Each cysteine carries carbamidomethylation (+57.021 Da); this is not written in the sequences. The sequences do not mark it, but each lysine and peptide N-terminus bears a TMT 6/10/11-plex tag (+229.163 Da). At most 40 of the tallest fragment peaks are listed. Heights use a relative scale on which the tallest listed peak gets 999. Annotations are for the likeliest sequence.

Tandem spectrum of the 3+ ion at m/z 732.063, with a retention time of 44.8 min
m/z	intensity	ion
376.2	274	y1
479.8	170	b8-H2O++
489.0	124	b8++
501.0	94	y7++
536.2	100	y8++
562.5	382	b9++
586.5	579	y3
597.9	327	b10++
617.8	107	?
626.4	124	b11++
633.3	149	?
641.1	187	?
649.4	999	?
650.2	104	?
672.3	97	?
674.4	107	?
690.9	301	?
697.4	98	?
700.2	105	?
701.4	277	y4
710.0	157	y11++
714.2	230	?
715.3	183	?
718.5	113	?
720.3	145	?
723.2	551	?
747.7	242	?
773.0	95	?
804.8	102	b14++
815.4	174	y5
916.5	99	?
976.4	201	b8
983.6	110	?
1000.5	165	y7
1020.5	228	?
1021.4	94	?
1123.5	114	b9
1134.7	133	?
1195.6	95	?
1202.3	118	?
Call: SATADTSIFAGQNDPLK (confidence 0.99)
Mods: only the fixed ones
Calculated mass: 2193.1683 Da
Matched intensity: 42%
Backbone bonds with an ion: 9 of 16
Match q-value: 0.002
Taxon: Homo sapiens
Peptide ends: one end was not made by the enzyme
Residues whose order the peaks leave open: S1-T6, S7-I8, P15-L16

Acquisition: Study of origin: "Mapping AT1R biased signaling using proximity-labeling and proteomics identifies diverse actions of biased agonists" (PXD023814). The specimen is from Homo sapiens. Sample details: material: cells (streptavidin-enriched proximity-labeled proteins); genotype: doxycycline-inducible AT1R-APEX overexpression; extract: biotin-streptavidin enrichment; method: TMT multiplexed labeling, Orbitrap. Digestion enzyme: trypsin. Fragmentation: CID. MS2 resolution: low (0.5 m/z tolerance).